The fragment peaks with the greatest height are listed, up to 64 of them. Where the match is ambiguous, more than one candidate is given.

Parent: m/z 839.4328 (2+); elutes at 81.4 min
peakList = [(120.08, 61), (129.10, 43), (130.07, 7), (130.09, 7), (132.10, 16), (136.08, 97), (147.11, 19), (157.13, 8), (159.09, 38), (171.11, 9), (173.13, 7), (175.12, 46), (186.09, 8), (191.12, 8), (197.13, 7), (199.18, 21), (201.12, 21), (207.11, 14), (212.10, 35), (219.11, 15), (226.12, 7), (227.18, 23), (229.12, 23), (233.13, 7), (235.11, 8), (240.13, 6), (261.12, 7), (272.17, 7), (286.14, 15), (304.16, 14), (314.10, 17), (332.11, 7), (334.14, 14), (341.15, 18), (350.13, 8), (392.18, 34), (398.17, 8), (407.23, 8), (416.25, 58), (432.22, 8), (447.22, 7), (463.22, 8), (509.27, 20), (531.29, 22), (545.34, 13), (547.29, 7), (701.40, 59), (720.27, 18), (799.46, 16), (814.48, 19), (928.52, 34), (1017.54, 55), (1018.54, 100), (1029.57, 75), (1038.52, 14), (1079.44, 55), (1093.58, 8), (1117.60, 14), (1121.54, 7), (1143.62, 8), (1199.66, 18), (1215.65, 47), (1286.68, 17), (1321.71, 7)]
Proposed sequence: LDYAWTNLGIVQER - 99%
Modified residues: none
Elemental formula: C76H116N20O23
Calculated monoisotopic mass: 1676.8522 Da
Precursor error: -0.7 ppm
Explained intensity: 40%
Protein match: Tetratricopeptide repeat protein (MXAN_1921, Q1DB08)
Location: 108-121
Taxon: Myxococcus xanthus
Measured neutral mass: 1676.851 Da
Residues the ladder does not order: L1-D2, G9-I10
Peak annotations: 136.08 Y immonium | 1029.57 y(9) | 701.40 y(6) | 1215.65 y(10) | 175.12 y(1) | 159.09 W immonium | 392.18 b(3) | 928.52 y(8) | 229.12 b(2) | 531.29 y(4) | 201.12 a(2) | 814.48 y(7) | 1286.68 y(11) | 304.16 y(2) | 350.13 internal-DYA | 432.22 y(3) | 463.22 b(4)

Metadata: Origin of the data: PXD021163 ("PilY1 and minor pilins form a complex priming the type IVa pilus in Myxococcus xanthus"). The sample was taken from Myxococcus xanthus DK 1622. Sample details: strain: DK1622 derivative. Enzyme: trypsin. Data acquired on Q Exactive.